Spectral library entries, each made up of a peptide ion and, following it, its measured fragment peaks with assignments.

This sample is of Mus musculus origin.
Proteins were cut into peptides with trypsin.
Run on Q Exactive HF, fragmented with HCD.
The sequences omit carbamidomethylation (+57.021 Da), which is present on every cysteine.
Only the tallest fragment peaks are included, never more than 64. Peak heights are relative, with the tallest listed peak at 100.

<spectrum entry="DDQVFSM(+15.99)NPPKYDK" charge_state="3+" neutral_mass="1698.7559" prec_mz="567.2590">
<productMz>120.081 129.102 130.086 131.081 136.076 147.113 159.076 175.119 183.113 185.055 187.107 200.139 203.066 213.087 219.149 226.119 228.134 231.061 235.075 235.109 244.092 248.087 262.085 262.140 272.171 303.213 303.938 323.209 341.109 349.118 359.119 374.205 395.157 425.204 439.227 458.189 498.267 516.260 539.299 548.262 550.305 589.796 590.307 600.296 601.297 613.284 619.304 621.795 631.353 650.354 671.325 678.353 729.392 747.403 806.409 844.419 861.444 865.390 891.507 904.475 920.460 1031.515 1095.511 1096.501</productMz>
<int>60 100 16 13 34 30 10 21 14 30 29 13 31 8 11 7 12 43 15 9 10 25 8 14 12 10 8 15 8 9 46 8 8 15 15 9 8 10 14 27 11 10 10 9 12 8 8 32 10 21 8 19 10 82 9 13 29 9 8 8 26 11 9 10</int>
<ann>"immonium F" "y1-H2O" "y1-NH3" "" "immonium Y" "y1" "" "" "" "" "" "internal QV-CO" "a2" "" "" "" "internal QV" "b2" "internal SM(+15.99)" "internal FS" "internal DQ" "" "internal M(+15.99)N" "y2" "" "" "" "internal PPK" "b3-H2O" "internal SM(+15.99)N" "b3" "y6^2" "" "y3" "" "b4" "" "y9-CH4SO^2" "" "y9^2" "" "y10-CH4SO^2" "" "" "internal PPKYD" "y10-NH3^2" "" "y10^2" "" "y5" "y11^2" "" "y6-H2O" "y6" "" "y7-NH3" "y7" "" "" "" "" "y9-CH4SO" "y9" ""</ann>
</spectrum>
Assignment confidence: 0.99

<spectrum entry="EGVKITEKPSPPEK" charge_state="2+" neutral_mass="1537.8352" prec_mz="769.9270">
<productMz>121.759 129.103 147.112 162.974 175.195 187.071 228.171 240.133 246.921 286.142 303.956 373.206 470.261 470.334 471.339 499.328 509.309 527.320 528.254 587.792 627.360 654.345 655.445 697.366 705.389 705.899 706.381 711.512 721.363 741.399 757.406 760.923 773.448 782.441 911.489 975.141 1012.525 1051.573 1052.563 1125.624 1136.631 1253.721</productMz>
<int>7 100 7 7 8 11 10 8 7 15 22 11 63 20 21 9 24 31 21 20 36 35 20 10 12 20 9 31 11 16 17 98 11 21 9 9 78 10 10 52 11 11</int>
<ann>"" "y1-H2O" "y1" "" "" "b2" "internal VK" "" "" "b3" "" "y3" "y4" "" "" "" "b5-H2O" "b5" "" "" "y11^2" "y6" "" "" "" "" "" "" "" "" "b7" "prec-H2O^2" "" "y7" "y8" "" "y9" "b10-H2O" "b10-NH3" "y10" "" "y11"</ann>
</spectrum>
Assignment confidence: 0.99